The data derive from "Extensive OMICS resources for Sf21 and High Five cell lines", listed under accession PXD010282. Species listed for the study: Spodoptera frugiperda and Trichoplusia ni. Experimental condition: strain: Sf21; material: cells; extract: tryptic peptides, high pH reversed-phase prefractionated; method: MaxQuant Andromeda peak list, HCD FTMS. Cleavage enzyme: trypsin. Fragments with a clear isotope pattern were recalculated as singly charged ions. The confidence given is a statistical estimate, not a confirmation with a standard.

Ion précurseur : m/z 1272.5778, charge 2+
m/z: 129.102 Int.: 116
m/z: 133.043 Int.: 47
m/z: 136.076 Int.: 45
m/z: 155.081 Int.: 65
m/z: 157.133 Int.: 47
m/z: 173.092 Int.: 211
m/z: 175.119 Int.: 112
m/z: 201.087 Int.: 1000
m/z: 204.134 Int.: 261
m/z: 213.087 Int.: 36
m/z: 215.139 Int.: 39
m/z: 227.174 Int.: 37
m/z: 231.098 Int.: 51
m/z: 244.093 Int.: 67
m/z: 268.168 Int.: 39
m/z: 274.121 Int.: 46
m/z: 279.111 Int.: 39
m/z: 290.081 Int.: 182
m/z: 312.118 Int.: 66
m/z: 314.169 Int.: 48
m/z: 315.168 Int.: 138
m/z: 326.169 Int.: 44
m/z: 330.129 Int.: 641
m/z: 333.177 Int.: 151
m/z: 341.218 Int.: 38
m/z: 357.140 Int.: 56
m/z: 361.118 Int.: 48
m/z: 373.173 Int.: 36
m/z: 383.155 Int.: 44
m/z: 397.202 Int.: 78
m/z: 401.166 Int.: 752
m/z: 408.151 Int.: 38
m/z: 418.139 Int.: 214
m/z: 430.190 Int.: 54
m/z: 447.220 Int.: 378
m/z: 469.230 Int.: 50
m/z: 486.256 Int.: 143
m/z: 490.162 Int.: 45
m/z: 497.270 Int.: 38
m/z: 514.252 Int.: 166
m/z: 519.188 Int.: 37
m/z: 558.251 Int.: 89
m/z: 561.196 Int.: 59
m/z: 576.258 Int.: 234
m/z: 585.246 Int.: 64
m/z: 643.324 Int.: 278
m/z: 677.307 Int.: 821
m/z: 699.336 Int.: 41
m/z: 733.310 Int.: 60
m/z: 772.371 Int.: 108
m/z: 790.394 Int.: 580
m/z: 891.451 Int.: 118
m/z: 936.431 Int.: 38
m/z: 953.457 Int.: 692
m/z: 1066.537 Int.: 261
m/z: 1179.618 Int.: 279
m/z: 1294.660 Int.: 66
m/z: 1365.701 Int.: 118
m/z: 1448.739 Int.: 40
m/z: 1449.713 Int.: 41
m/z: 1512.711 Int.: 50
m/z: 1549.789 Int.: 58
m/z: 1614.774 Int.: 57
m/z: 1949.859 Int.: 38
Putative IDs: {"AEEAIC(cam)EQTM(ox)ADLLYLTENEGK": "99%"}
Formula: C106H170N26O42S2; Monoisotopic mass: 2543.1407 Da; Share of listed intensity explained: 83%; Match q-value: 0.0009; Measured neutral mass: 2543.141 Da; Order not fixed by the main ion series: A1-E2, C6-T9, G21-K22
Ion assignments: 129.102 [y1-H2O+] | 133.043 [imm C(cam)] | 136.076 [imm Y] | 173.092 [a2+] | 201.087 [b2+] | 204.134 [y2+] | 213.087 [int. TE-H2O] | 215.139 [int. LT] | 227.174 [int. LL] | 231.098 [int. TE] | 244.093 [int. EN] | 274.121 [int. IC(cam)] | 290.081 [int. C(cam)E] | 312.118 [b3-H2O+] | 314.169 [int. EAI] | 315.168 [y3-H2O+] | 330.129 [b3+] | 333.177 [y3+] | 373.173 [a4+] | 383.155 [b4-H2O+] | 401.166 [b4+] | 418.139 [int. C(cam)EQ] | 430.190 [y4-NH3+] | 447.220 [y4+] | 486.256 [a5+] | 514.252 [b5+] | 519.188 [int. C(cam)EQT] | 558.251 [y5-H2O+] | 576.258 [y5+] | 677.307 [y6+] | 790.394 [y7+] | 936.431 [y8-NH3+] | 953.457 [y8+] | 1066.537 [y9+] | 1179.618 [y10+] | 1294.660 [y11+] | 1365.701 [y12+] | 1512.711 [y13+]